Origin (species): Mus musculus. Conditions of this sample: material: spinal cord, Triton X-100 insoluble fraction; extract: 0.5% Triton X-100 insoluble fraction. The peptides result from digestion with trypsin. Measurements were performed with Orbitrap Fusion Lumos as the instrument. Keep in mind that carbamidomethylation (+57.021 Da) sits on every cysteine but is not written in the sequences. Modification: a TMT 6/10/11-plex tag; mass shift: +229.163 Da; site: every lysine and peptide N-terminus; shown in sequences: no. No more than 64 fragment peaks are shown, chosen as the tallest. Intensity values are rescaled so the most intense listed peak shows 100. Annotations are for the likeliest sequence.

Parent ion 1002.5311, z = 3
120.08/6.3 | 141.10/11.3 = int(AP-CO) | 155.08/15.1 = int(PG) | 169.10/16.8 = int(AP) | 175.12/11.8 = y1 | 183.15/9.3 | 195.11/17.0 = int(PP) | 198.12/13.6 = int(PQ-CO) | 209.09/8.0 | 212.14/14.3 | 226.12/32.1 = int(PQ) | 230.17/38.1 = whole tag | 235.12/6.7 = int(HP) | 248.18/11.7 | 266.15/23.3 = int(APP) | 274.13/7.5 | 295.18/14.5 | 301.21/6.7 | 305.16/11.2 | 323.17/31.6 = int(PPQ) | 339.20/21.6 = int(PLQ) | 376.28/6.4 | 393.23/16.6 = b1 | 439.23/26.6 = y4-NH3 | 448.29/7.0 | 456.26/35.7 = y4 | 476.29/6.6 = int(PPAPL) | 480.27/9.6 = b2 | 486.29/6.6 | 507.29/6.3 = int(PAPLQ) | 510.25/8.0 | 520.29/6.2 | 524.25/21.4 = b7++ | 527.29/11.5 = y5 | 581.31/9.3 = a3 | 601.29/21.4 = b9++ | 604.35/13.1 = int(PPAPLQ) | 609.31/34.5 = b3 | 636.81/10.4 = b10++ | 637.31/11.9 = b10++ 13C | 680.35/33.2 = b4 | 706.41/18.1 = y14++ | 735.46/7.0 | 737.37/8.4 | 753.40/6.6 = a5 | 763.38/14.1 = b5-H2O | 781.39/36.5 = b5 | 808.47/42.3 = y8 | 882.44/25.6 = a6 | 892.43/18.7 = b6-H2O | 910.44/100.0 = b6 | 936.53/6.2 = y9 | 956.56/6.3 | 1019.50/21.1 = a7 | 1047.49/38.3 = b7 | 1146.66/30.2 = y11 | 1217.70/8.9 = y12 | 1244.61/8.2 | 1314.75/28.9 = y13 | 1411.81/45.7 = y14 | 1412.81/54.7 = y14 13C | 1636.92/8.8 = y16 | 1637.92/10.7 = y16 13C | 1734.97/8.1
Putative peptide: YSEATEHPGAPPQPPAPLQPALAPPSR
ID confidence: 99%
Alternative assignments: n/a
Bond coverage: 19 of 26; From protein: Microtubule-associated protein 6 (Map6, Q7TSJ2); Residues: 33-59; Precursor neutral mass: 3004.571 Da; Order not shown by the fragments: P8-G9, P12-Q13, P17-L18, P20-L22, P24-S26